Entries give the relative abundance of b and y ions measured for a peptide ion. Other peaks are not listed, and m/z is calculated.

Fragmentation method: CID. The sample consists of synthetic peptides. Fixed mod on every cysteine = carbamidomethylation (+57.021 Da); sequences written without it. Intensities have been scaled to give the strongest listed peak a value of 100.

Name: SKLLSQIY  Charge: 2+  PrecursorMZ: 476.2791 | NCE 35
Peak: 182.081 / 48 <y(1)+>
Peak: 216.134 / 16 <b(2)+>
Peak: 295.165 / 20 <y(2)+>
Peak: 329.218 / 20 <b(3)+>
Peak: 385.742 / 22 <b(7)++>
Peak: 423.224 / 7 <y(3)+>
Peak: 432.763 / 3 <y(7)++>
Peak: 442.302 / 87 <b(4)+>
Peak: 510.256 / 72 <y(4)+>
Peak: 529.334 / 7 <b(5)+>
Peak: 623.340 / 8 <y(5)+>
Peak: 657.393 / 21 <b(6)+>
Peak: 736.424 / 20 <y(6)+>
Peak: 770.477 / 100 <b(7)+>

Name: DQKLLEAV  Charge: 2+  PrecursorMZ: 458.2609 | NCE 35
Peak: 189.123 / 38 <y(2)+>
Peak: 243.140 / 3 <b(4)++>
Peak: 244.093 / 37 <b(2)+>
Peak: 299.682 / 20 <b(5)++>
Peak: 318.166 / 28 <y(3)+>
Peak: 336.718 / 2 <y(6)++>
Peak: 364.203 / 5 <b(6)++>
Peak: 372.188 / 12 <b(3)+>
Peak: 399.721 / 100 <b(7)++>
Peak: 400.747 / 7 <y(7)++>
Peak: 431.250 / 16 <y(4)+>
Peak: 485.272 / 13 <b(4)+>
Peak: 544.334 / 16 <y(5)+>
Peak: 598.356 / 59 <b(5)+>
Peak: 672.429 / 74 <y(6)+>
Peak: 727.398 / 72 <b(6)+>
Peak: 798.436 / 80 <b(7)+>

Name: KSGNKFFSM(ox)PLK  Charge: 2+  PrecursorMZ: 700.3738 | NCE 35
Peak: 260.197 / 2 <y(2)+>
Peak: 357.250 / 23 <y(3)+>
Peak: 369.696 / 1 <y(6)++>
Peak: 387.199 / 4 <b(4)+>
Peak: 504.285 / 4 <y(4)+>
Peak: 507.278 / 2 <y(8)++>
Peak: 515.294 / 15 <b(5)+>
Peak: 522.253 / 2 <b(9)++>
Peak: 564.299 / 2 <y(9)++>
Peak: 570.779 / 2 <b(10)++>
Peak: 591.317 / 12 <y(5)+>
Peak: 592.810 / 8 <y(10)++>
Peak: 627.321 / 36 <b(11)++>
Peak: 636.326 / 100 <y(11)++>
Peak: 662.362 / 5 <b(6)+>
Peak: 738.385 / 18 <y(6)+>
Peak: 809.430 / 9 <b(7)+>
Peak: 885.454 / 32 <y(7)+>
Peak: 896.462 / 5 <b(8)+>
Peak: 1013.549 / 8 <y(8)+>
Peak: 1043.498 / 24 <b(9)+>
Peak: 1127.592 / 2 <y(9)+>
Peak: 1184.613 / 6 <y(10)+>
Peak: 1253.635 / 5 <b(11)+>
Peak: 1271.645 / 9 <y(11)+>

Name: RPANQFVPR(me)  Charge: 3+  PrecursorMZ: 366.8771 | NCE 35
Peak: 143.597 / 4 <y(2)++>
Peak: 189.135 / 7 <y(1)+>
Peak: 193.132 / 5 <y(3)++>
Peak: 220.124 / 2 <b(4)++>
Peak: 254.161 / 23 <b(2)+>
Peak: 266.666 / 12 <y(4)++>
Peak: 284.154 / 59 <b(5)++>
Peak: 286.187 / 77 <y(2)+>
Peak: 325.198 / 3 <b(3)+>
Peak: 330.695 / 20 <y(5)++>
Peak: 357.688 / 97 <b(6)++>
Peak: 385.256 / 100 <y(3)+>
Peak: 387.716 / 3 <y(6)++>
Peak: 407.222 / 59 <b(7)++>
Peak: 423.235 / 15 <y(7)++>
Peak: 439.241 / 11 <b(4)+>
Peak: 455.748 / 13 <b(8)++>
Peak: 471.761 / 23 <y(8)++>
Peak: 532.324 / 54 <y(4)+>
Peak: 567.300 / 18 <b(5)+>
Peak: 714.368 / 4 <b(6)+>

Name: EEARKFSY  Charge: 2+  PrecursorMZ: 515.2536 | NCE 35
Peak: 182.081 / 28 <y(1)+>
Peak: 243.619 / 2 <b(4)++>
Peak: 259.092 / 6 <b(2)+>
Peak: 269.113 / 62 <y(2)+>
Peak: 307.666 / 2 <b(5)++>
Peak: 350.692 / 3 <y(5)++>
Peak: 381.201 / 21 <b(6)++>
Peak: 386.211 / 100 <y(6)++>
Peak: 416.182 / 57 <y(3)+>
Peak: 424.717 / 99 <b(7)++>
Peak: 450.732 / 59 <y(7)++>
Peak: 486.231 / 10 <b(4)+>
Peak: 544.277 / 11 <y(4)+>
Peak: 614.326 / 28 <b(5)+>
Peak: 700.378 / 9 <y(5)+>
Peak: 761.394 / 36 <b(6)+>
Peak: 771.415 / 37 <y(6)+>
Peak: 848.426 / 16 <b(7)+>
Peak: 900.457 / 2 <y(7)+>

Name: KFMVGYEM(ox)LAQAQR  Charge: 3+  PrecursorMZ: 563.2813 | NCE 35
Peak: 175.119 / 5 <y(1)+>
Peak: 251.640 / 4 <y(4)++>
Peak: 276.171 / 2 <b(2)+>
Peak: 287.159 / 6 <y(5)++>
Peak: 303.178 / 18 <y(2)+>
Peak: 343.701 / 4 <y(6)++>
Peak: 374.215 / 32 <y(3)+>
Peak: 407.211 / 7 <b(3)+>
Peak: 417.219 / 12 <y(7)++>
Peak: 428.207 / 2 <b(7)++>
Peak: 481.740 / 7 <y(8)++>
Peak: 501.725 / 10 <b(8)++>
Peak: 502.273 / 100 <y(4)+>
Peak: 506.280 / 20 <b(4)+>
Peak: 573.310 / 43 <y(5)+>
Peak: 591.782 / 9 <y(10)++>
Peak: 593.785 / 30 <b(10)++>
Peak: 641.316 / 9 <y(11)++>
Peak: 657.815 / 33 <b(11)++>
Peak: 686.394 / 13 <y(6)+>
Peak: 693.333 / 20 <b(12)++>
Peak: 706.837 / 4 <y(12)++>
Peak: 726.364 / 10 <b(6)+>
Peak: 757.363 / 32 <b(13)++>
Peak: 780.371 / 7 <y(13)++>
Peak: 833.430 / 5 <y(7)+>
Peak: 855.407 / 8 <b(7)+>
Peak: 1002.442 / 6 <b(8)+>
Peak: 1115.526 / 4 <b(9)+>
Peak: 1186.563 / 5 <b(10)+>

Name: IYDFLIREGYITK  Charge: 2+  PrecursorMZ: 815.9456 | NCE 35
Peak: 248.160 / 8 <y(2)+>
Peak: 277.155 / 1 <b(2)+>
Peak: 361.245 / 6 <y(3)+>
Peak: 392.182 / 8 <b(3)+>
Peak: 433.740 / 2 <y(7)++>
Peak: 461.263 / 1 <b(7)++>
Peak: 490.282 / 2 <y(8)++>
Peak: 524.308 / 2 <y(4)+>
Peak: 539.250 / 7 <b(4)+>
Peak: 546.824 / 2 <y(9)++>
Peak: 554.295 / 1 <b(9)++>
Peak: 581.329 / 14 <y(5)+>
Peak: 620.358 / 68 <y(10)++>
Peak: 635.827 / 6 <b(10)++>
Peak: 652.334 / 8 <b(5)+>
Peak: 677.872 / 23 <y(11)++>
Peak: 692.369 / 6 <b(11)++>
Peak: 710.372 / 11 <y(6)+>
Peak: 742.893 / 5 <b(12)++>
Peak: 759.404 / 100 <y(12)++>
Peak: 765.418 / 3 <b(6)+>
Peak: 866.473 / 26 <y(7)+>
Peak: 921.519 / 11 <b(7)+>
Peak: 979.557 / 22 <y(8)+>
Peak: 1050.562 / 16 <b(8)+>
Peak: 1092.641 / 13 <y(9)+>
Peak: 1107.583 / 11 <b(9)+>
Peak: 1239.710 / 7 <y(10)+>
Peak: 1270.647 / 27 <b(10)+>
Peak: 1354.737 / 12 <y(11)+>
Peak: 1383.731 / 51 <b(11)+>
Peak: 1484.778 / 20 <b(12)+>
Peak: 1517.800 / 1 <y(12)+>

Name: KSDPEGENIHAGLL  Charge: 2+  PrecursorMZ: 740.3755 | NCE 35
Peak: 331.161 / 26 <b(3)+>
Peak: 373.245 / 2 <y(4)+>
Peak: 510.303 / 13 <y(5)+>
Peak: 554.257 / 23 <b(10)++>
Peak: 557.257 / 5 <b(5)+>
Peak: 575.299 / 10 <y(11)++>
Peak: 589.775 / 34 <b(11)++>
Peak: 614.278 / 1 <b(6)+>
Peak: 618.286 / 50 <b(12)++>
Peak: 623.388 / 4 <y(6)+>
Peak: 632.812 / 2 <y(12)++>
Peak: 674.828 / 100 <b(13)++>
Peak: 676.328 / 4 <y(13)++>
Peak: 743.321 / 2 <b(7)+>
Peak: 857.364 / 3 <b(8)+>
Peak: 866.473 / 2 <y(8)+>
Peak: 923.495 / 11 <y(9)+>
Peak: 970.448 / 19 <b(9)+>
Peak: 1052.537 / 1 <y(10)+>
Peak: 1107.506 / 19 <b(10)+>
Peak: 1149.590 / 60 <y(11)+>
Peak: 1178.544 / 2 <b(11)+>
Peak: 1264.617 / 4 <y(12)+>
Peak: 1351.649 / 8 <y(13)+>

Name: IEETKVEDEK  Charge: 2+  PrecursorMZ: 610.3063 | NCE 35
Peak: 243.134 / 15 <b(2)+>
Peak: 276.155 / 44 <y(2)+>
Peak: 372.177 / 4 <b(3)+>
Peak: 374.198 / 1 <y(6)++>
Peak: 391.182 / 7 <y(3)+>
Peak: 472.732 / 22 <b(8)++>
Peak: 473.224 / 11 <b(4)+>
Peak: 489.243 / 16 <y(8)++>
Peak: 520.225 / 7 <y(4)+>
Peak: 537.253 / 7 <b(9)++>
Peak: 553.764 / 18 <y(9)++>
Peak: 601.319 / 78 <b(5)+>
Peak: 619.293 / 11 <y(5)+>
Peak: 700.388 / 7 <b(6)+>
Peak: 747.388 / 7 <y(6)+>
Peak: 829.430 / 8 <b(7)+>
Peak: 848.436 / 19 <y(7)+>
Peak: 944.457 / 100 <b(8)+>
Peak: 977.479 / 26 <y(8)+>
Peak: 1073.500 / 11 <b(9)+>
Peak: 1106.521 / 3 <y(9)+>

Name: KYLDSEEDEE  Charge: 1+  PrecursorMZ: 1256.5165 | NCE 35
Peak: 392.130 / 2 <y(3)+>
Peak: 405.250 / 3 <b(3)+>
Peak: 520.277 / 25 <b(4)+>
Peak: 521.173 / 2 <y(4)+>
Peak: 607.309 / 4 <b(5)+>
Peak: 736.351 / 17 <b(6)+>
Peak: 737.247 / 8 <y(6)+>
Peak: 852.274 / 8 <y(7)+>
Peak: 865.394 / 31 <b(7)+>
Peak: 965.358 / 9 <y(8)+>
Peak: 980.421 / 100 <b(8)+>
Peak: 1109.463 / 74 <b(9)+>
Peak: 1128.422 / 12 <y(9)+>

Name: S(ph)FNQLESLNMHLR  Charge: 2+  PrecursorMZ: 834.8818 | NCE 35
Peak: 288.203 / 10 <y(2)+>
Peak: 315.074 / 2 <b(2)+>
Peak: 425.262 / 26 <y(3)+>
Peak: 429.117 / 2 <b(3)+>
Peak: 556.302 / 28 <y(4)+>
Peak: 557.176 / 19 <b(4)+>
Peak: 620.827 / 28 <y(10)++>
Peak: 670.260 / 100 <b(5)+>
Peak: 677.848 / 52 <y(11)++>
Peak: 691.284 / 4 <b(11)++>
Peak: 747.826 / 4 <b(12)++>
Peak: 751.383 / 46 <y(12)++>
Peak: 783.429 / 26 <y(6)+>
Peak: 799.302 / 8 <b(6)+>
Peak: 870.461 / 83 <y(7)+>
Peak: 999.418 / 71 <b(8)+>
Peak: 1112.588 / 39 <y(9)+>
Peak: 1113.461 / 13 <b(9)+>
Peak: 1240.647 / 26 <y(10)+>
Peak: 1244.502 / 4 <b(10)+>
Peak: 1354.690 / 1 <y(11)+>
Peak: 1381.561 / 5 <b(11)+>
Peak: 1494.645 / 9 <b(12)+>

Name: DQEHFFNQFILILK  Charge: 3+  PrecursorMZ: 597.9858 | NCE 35
Peak: 244.093 / 9 <b(2)+>
Peak: 260.197 / 11 <y(2)+>
Peak: 300.228 / 6 <y(5)++>
Peak: 329.135 / 6 <b(5)++>
Peak: 373.135 / 20 <b(3)+>
Peak: 402.669 / 6 <b(6)++>
Peak: 437.792 / 11 <y(7)++>
Peak: 459.691 / 26 <b(7)++>
Peak: 486.365 / 54 <y(4)+>
Peak: 494.813 / 11 <y(8)++>
Peak: 510.194 / 14 <b(4)+>
Peak: 523.720 / 100 <b(8)++>
Peak: 568.347 / 9 <y(9)++>
Peak: 599.449 / 6 <y(5)+>
Peak: 653.796 / 17 <b(10)++>
Peak: 657.263 / 9 <b(5)+>
Peak: 710.338 / 14 <b(11)++>
Peak: 746.517 / 91 <y(6)+>
Peak: 766.880 / 29 <b(12)++>
Peak: 774.932 / 29 <y(12)++>
Peak: 804.331 / 31 <b(6)+>
Peak: 823.422 / 11 <b(13)++>
Peak: 874.576 / 14 <y(7)+>
Peak: 918.374 / 11 <b(7)+>
Peak: 988.619 / 6 <y(8)+>
Peak: 1046.433 / 9 <b(8)+>